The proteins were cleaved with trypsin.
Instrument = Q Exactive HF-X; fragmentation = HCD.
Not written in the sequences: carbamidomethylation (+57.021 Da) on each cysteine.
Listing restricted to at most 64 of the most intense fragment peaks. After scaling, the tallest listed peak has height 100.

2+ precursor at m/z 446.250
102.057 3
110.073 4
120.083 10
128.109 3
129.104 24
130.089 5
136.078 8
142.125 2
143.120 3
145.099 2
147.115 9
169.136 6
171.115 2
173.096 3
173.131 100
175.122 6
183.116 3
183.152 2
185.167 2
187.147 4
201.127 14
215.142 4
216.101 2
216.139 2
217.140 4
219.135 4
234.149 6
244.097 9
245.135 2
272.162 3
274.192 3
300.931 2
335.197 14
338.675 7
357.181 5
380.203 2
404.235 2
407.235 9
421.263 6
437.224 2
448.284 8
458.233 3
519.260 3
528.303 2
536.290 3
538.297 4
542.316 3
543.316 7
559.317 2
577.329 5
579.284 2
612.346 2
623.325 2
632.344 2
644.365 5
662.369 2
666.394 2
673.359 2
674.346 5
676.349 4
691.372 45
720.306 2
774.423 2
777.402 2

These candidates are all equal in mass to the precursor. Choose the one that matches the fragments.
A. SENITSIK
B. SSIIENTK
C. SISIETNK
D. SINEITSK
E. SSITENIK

Option D, SINEITSK. Ion matches (b and y): 2 for A, 1 for B, 3 for C, 7 for D and 1 for E.

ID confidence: 0.99
Identified fragments: 102.057 imm(E) | 129.104 y1-H2O | 130.089 y1-NH3 | 147.115 y1 | 173.131 a2 | 183.116 b2-H2O | 187.147 int(IT-CO) | 201.127 b2 | 215.142 int(IT) | 216.101 int(NE-CO) | 216.139 y2-H2O | 234.149 y2 | 244.097 int(NE) | 335.197 y3 | 357.181 int(INE) | 448.284 y4 | 458.233 int(NEIT) | 559.317 y5-H2O | 577.329 y5 | 673.359 y6-H2O | 674.346 y6-NH3 | 691.372 y6